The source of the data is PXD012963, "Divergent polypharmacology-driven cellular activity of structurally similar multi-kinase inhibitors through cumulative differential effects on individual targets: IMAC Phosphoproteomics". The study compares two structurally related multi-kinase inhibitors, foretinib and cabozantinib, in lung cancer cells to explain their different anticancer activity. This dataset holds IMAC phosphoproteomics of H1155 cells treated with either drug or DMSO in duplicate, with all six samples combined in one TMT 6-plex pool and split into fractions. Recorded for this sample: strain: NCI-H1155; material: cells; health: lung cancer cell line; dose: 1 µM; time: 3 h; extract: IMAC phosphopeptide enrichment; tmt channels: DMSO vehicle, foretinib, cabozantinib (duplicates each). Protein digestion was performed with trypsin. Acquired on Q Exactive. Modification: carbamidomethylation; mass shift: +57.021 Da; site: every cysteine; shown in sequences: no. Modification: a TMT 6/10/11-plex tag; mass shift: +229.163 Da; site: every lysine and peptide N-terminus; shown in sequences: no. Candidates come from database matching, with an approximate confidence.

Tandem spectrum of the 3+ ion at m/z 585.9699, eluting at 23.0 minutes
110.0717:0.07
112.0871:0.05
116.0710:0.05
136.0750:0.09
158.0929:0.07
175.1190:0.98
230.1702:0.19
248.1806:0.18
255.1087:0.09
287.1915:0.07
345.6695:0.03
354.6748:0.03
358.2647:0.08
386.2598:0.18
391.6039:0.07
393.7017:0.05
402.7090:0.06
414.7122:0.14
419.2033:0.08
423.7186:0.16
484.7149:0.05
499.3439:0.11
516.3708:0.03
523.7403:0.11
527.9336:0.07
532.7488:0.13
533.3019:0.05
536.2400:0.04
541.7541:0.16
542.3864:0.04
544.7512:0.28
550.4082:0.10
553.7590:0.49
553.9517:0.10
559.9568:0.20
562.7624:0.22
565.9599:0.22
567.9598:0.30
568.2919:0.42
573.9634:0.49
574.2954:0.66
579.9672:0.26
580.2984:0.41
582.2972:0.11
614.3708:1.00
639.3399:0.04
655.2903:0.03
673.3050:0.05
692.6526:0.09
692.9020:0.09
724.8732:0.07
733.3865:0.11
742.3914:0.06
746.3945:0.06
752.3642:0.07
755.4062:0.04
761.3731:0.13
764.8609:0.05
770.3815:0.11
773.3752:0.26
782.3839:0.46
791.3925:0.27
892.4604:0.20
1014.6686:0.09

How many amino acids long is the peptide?
Length: 12 residues.

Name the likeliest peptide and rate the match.
GVIDYDRDRFDR [very strong, 99%]

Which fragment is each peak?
{"y(1)": 175.1190, "y(5)^2": 354.6748, "b(1)": 287.1915, "b(2)": 386.2598, "b(3)": 499.3439, "b(4)": 614.3708, "b(6)": 892.4604, "b(8)^2": 582.2972, "b(11)^2": 791.3925, "y(1)-17": 158.0929, "y(3)-18": 419.2033, "y(5)-18^2": 345.6695, "y(6)-18^2": 423.7186, "y(8)-18^2": 562.7624, "b(10)-18^2": 724.8732, "b(11)-18^2": 782.3839, "a(2)": 358.2647, "parent-18^3": 579.9672, "parent-17^3": 580.2984, "imm. R-17": 112.0871, "imm. Y": 136.0750, "cleaved tag": 230.1702}

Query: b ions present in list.
b1, b2, b3, b4, b6, b8 and b11.

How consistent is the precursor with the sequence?
Using the theoretical m/z of 585.9707, one obtains an error of -1.4 ppm.